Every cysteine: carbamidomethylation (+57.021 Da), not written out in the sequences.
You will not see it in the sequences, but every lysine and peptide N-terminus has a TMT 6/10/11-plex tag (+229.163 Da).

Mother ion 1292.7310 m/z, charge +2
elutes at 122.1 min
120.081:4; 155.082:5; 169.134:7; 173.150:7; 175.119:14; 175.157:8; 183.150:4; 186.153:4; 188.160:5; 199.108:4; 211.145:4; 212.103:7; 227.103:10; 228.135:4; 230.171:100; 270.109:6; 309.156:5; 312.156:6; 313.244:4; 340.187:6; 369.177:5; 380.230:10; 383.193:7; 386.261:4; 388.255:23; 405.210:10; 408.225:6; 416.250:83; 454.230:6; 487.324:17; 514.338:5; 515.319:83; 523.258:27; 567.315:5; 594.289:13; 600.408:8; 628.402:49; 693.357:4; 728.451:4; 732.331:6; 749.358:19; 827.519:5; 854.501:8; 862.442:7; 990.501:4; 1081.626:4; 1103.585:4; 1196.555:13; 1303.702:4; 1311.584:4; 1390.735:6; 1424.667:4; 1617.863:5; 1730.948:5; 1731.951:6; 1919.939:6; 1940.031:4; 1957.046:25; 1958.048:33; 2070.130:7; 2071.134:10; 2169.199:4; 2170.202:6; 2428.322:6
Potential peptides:
1) WVLPELNLSSLLQLPEGSFGR - 0.99
Modified residues: only the fixed ones; Elemental formula: C117[13C]4H191N28[15N]O33; Calculated mass: 2583.4264 Da; Mass error: +8.2 ppm; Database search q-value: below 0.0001; Residues the ladder does not order: P4-E5, S10-L11, P15-E16, G17-G20
Interpreted peaks:
120.081:4 (imm(F)); 155.082:5 (unassigned); 169.134:7 (unassigned); 173.150:7 (unassigned); 175.119:14 (y1+); 175.157:8 (unassigned); 183.150:4 (int(LP-CO)); 186.153:4 (unassigned); 188.160:5 (unassigned); 199.108:4 (int(PE-CO)); 211.145:4 (int(LP)); 212.103:7 (unassigned); 227.103:10 (int(PE)); 228.135:4 (int(LN)); 230.171:100 (cleaved tag); 270.109:6 (unassigned); 309.156:5 (unassigned); 312.156:6 (unassigned); 313.244:4 (unassigned); 340.187:6 (int(LPE)); 369.177:5 (unassigned); 380.230:10 (unassigned); 383.193:7 (unassigned); 386.261:4 (unassigned); 388.255:23 (a1+); 405.210:10 (unassigned); 408.225:6 (unassigned); 416.250:83 (b1+); 454.230:6 (int(PELN)); 487.324:17 (a2+); 514.338:5 (unassigned); 515.319:83 (b2+); 523.258:27 (y5+); 567.315:5 (int(PELNL)); 594.289:13 (unassigned); 600.408:8 (a3+); 628.402:49 (b3+); 693.357:4 (unassigned); 728.451:4 (unassigned); 732.331:6 (y7-NH3+); 749.358:19 (y7+); 827.519:5 (unassigned); 854.501:8 (b5+); 862.442:7 (y8+); 990.501:4 (y9+); 1081.626:4 (b7+); 1103.585:4 (y10+); 1196.555:13 (unassigned); 1303.702:4 (y12+); 1311.584:4 (unassigned); 1390.735:6 (y13+); 1424.667:4 (unassigned); 1617.863:5 (y15+); 1730.948:5 (y16+); 1731.951:6 (y16+ isotope); 1919.939:6 (unassigned); 1940.031:4 (y18-NH3+); 1957.046:25 (y18+); 1958.048:33 (y18+ isotope); 2070.130:7 (y19+); 2071.134:10 (y19+ isotope); 2169.199:4 (y20+); 2170.202:6 (y20+ isotope); 2428.322:6 (unassigned)

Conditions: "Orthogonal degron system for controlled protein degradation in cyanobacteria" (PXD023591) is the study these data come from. Organism(s): Synechococcus elongatus PCC 7942 = FACHB-805. Recorded for this sample: strain: PCC 7942; method: TMT labelling, nanoLC-MS/MS Q Exactive HF-X, HCD DDA; mixed conditions: uninduced, 2 h induced, 4 h induced degron system (3 replicates each). Peptides were generated by digestion with trypsin.